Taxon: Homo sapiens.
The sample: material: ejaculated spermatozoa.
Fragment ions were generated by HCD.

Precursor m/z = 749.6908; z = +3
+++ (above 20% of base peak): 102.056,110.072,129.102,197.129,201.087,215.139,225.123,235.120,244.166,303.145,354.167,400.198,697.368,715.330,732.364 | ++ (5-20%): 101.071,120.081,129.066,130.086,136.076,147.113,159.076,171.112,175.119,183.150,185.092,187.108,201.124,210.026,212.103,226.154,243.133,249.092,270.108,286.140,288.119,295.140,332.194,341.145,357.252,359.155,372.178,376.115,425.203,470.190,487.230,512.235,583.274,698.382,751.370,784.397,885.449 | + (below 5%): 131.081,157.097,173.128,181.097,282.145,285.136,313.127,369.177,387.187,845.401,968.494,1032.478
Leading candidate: EIEASAEVSPTTM(ox)TSPISPHF
Chance of being right: 90%
Molecular formula: C97H151N23O36S
Calculated monoisotopic mass: 2246.0413 Da
Precursor error: +4.1 ppm
Bonds covered: 9 of 20
Protein: Acrosin-binding protein (ACRBP, Q8NEB7)
Residues: 137-157
Neutral mass: 2246.051 Da
Peak labels: a_2 215.14; y_3 400.20; y_2 303.15; y_6 697.37; a_1 102.06; imm H 110.07; b_2-H2O 225.12; b_3-H2O 354.17; imm F 120.08; y_4 487.23; EAS internal 288.12; b_2 243.13; EAS-H2O internal 270.11; b_5-H2O 512.24; y_8 885.45; y_7 784.40; b_4-H2O 425.20; b_6-H2O 583.27; b_3 372.18; EASA internal 359.16; SPT internal 286.14; SAEV internal 387.19; y_2-H2O 285.14; y_9 1032.48